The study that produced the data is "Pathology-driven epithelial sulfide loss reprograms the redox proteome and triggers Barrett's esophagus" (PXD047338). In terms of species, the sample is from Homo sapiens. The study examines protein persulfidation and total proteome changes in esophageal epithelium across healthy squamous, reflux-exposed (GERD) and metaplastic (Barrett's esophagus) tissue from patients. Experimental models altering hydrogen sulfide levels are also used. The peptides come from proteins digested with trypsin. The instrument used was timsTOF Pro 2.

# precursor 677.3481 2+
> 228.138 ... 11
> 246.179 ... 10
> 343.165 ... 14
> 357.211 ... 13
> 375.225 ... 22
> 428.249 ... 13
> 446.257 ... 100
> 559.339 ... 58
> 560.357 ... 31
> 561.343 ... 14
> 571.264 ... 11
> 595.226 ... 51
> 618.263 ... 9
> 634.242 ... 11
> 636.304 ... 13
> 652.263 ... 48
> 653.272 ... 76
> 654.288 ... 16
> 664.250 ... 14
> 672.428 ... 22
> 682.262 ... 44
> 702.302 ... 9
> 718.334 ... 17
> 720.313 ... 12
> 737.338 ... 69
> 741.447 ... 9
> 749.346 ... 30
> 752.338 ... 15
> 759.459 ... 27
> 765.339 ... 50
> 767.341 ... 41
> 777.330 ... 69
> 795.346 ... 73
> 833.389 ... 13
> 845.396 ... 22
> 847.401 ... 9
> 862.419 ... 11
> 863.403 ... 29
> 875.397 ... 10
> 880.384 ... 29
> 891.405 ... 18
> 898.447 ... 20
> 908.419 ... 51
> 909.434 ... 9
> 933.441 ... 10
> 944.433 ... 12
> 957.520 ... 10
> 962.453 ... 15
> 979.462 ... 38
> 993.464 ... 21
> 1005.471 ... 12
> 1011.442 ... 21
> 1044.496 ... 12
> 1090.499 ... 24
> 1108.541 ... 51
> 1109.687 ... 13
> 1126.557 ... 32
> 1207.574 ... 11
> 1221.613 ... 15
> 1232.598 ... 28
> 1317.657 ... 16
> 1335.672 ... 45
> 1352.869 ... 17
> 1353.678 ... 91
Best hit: NLDLDSIIAEVK with an aluminium ion in place of three protons (+23.958 Da) (unlocalised) (0.90)
Precursor neutral mass: 1352.682 Da
What each peak is: y2 246.179, y3 375.225, y4 446.257, y5 559.339, y6 672.428, y7 759.459, y8 898.447, y10 1126.557, b2 228.138, b3 343.165, b5 595.226, b6 682.262, b7 795.346, b8 908.419, b9 979.462, b11 1207.574, y3-H2O 357.211, y4-H2O 428.249, y7-H2O 741.447, y10-H2O 1108.541, y11-H2O 1221.613, b6-H2O 664.250, b7-H2O 777.330, b8-NH3 891.405, b9-NH3 962.453, b10-H2O 1090.499, prec 1353.678